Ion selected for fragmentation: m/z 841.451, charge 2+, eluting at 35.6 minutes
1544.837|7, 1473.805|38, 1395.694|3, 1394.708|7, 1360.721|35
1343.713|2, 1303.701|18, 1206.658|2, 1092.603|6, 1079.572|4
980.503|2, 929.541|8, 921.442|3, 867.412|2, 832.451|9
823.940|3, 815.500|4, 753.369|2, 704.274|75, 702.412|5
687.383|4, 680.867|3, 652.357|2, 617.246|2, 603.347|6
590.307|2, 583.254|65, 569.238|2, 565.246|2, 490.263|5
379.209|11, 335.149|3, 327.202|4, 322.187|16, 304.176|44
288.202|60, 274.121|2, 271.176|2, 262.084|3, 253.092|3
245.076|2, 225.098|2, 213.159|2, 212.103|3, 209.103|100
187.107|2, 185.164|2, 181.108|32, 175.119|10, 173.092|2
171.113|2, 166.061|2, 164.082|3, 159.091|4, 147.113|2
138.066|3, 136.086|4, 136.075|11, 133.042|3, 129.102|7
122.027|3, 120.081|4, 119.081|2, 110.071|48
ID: HALGPNYNLVISDLR (90%)
Chemical formula: C75H120N22O22 | Calculated monoisotopic mass: 1680.8948 Da | Matched intensity: 70% | Bond coverage: 13 of 14 | Protein: SLAM family member 5 (CD84, Q9UIB8) | Position in protein: 86-100 | Precursor neutral mass: 1680.887 Da | Order not shown by the fragments: S12-D13
Peak identities:
175.119 y_1
288.202 y_2
490.263 y_4
603.347 y_5
702.412 y_6
815.500 y_7
929.541 y_8
1092.603 y_9
1206.658 y_10
1303.701 y_11
652.357 y_11^2
1360.721 y_12
680.867 y_12^2
1473.805 y_13
1544.837 y_14
209.103 b_2
322.187 b_3
379.209 b_4
590.307 b_6
753.369 b_7
867.412 b_8
980.503 b_9
1079.572 b_10
1394.708 b_13
271.176 y_2-NH3
304.176 b_3-H2O
181.108 a_2
832.451 prec-H2O^2
171.113 int LG
185.164 int LV-CO
212.103 int PN
213.159 int LV
327.202 int NLV
110.071 imm H
136.075 imm Y

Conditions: The biological material was derived from Homo sapiens. Conditions of this sample: material: urine; clinical group: healthy; extract: protein fraction (ultrafiltration retentate, digested); fraction: fraction 6; method: LC-MS/MS, Q Exactive. MS/MS fragmentation: HCD.